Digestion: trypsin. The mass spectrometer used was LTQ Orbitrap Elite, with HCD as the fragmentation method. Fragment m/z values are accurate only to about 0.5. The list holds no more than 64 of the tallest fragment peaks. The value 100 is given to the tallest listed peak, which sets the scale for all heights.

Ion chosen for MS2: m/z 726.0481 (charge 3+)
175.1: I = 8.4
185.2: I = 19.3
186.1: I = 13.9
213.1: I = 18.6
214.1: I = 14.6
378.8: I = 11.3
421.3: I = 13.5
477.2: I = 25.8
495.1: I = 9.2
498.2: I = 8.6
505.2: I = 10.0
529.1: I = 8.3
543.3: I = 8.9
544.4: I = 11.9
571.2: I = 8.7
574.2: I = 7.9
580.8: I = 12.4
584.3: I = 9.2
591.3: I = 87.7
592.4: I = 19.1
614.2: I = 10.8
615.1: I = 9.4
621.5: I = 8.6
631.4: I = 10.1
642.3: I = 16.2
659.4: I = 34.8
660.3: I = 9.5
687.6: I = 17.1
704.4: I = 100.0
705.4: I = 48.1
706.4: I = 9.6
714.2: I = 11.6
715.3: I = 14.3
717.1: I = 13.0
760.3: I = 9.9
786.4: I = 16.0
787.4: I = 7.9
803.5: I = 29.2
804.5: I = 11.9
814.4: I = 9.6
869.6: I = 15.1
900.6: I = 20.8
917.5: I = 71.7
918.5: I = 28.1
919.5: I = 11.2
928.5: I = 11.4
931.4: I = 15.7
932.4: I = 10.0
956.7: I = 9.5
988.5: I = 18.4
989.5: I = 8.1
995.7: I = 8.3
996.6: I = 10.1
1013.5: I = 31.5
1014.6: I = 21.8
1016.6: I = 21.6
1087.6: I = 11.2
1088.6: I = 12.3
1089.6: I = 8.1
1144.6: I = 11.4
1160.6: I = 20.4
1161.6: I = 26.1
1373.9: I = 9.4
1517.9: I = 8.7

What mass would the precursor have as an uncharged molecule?
2175.122 Da, where the mass equals 3 times (m/z − 1.00728).

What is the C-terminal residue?
Arginine, written R.

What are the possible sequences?
VLGGFNAPISGFVNVLNGNMR
Confidence: 0.99
Other contenders: none

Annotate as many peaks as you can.
175.1 y1 | 477.2 y4 | 591.3 y5 | 704.4 y6 | 803.5 y7 | 917.5 y8 | 1016.6 y9 | 1517.9 y14 | 213.1 b2 | 659.4 b7 | 869.6 b9 | 956.7 b10 | 1013.5 b11 | 1160.6 b12 | 580.8 b12(2+) | 1373.9 b14 | 687.6 b14(2+) | 574.2 y5-NH3 | 642.3 b7-NH3 | 996.6 b11-NH3 | 621.5 b13-H2O(2+) | 185.2 a2 | 631.4 a7 | 592.4 y5 isotope | 660.3 b7 isotope | 705.4 y6 isotope | 804.5 y7 isotope | 918.5 y8 isotope | 1014.6 b11 isotope